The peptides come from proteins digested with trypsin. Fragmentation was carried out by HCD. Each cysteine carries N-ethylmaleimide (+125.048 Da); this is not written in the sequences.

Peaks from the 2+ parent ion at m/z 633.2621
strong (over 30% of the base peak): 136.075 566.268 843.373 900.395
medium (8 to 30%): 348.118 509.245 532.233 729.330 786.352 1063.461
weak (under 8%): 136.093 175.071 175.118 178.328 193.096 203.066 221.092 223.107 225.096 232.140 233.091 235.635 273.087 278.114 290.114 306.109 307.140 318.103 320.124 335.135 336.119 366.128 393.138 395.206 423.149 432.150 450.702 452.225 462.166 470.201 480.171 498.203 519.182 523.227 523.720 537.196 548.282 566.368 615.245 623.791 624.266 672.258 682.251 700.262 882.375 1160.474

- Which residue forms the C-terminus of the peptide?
  R, arginine.

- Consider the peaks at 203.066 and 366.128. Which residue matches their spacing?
  That is a gap of 163.062, so it matches tyrosine (Y) (residue mass 163.063).

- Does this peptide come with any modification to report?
  No.

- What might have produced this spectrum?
    DSYGGGYGGGYGR | confident, 99%

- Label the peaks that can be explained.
  imm(Y) = 136.075; a2 = 175.071; y1 = 175.118; int. YG-CO = 193.096; b2 = 203.066; int. YG = 221.092; y2 = 232.140; int. YGG = 278.114; int. YGGG = 335.135; b3-H2O = 348.118; b3 = 366.128; y3 = 395.206; b4 = 423.149; y10++ = 450.702; y4 = 452.225; b5-H2O = 462.166; b5 = 480.171; y5 = 509.245; b6-H2O = 519.182; y11-NH3++ = 523.720; y11++ = 532.233; b6 = 537.196; y6 = 566.268; a7 = 672.258; b7-H2O = 682.251; b7 = 700.262; y7 = 729.330; y8 = 786.352; y9 = 843.373; y10 = 900.395; y11 = 1063.461

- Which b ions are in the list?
  b2, b3, b4, b5, b6 and b7.

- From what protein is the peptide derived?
  Branchpoint-bridging protein (FGENESH: predicted gene_3.493, A0A0K3CG57, Rhodotorula toruloides), residues 46 to 58 (shared; other genes: 2).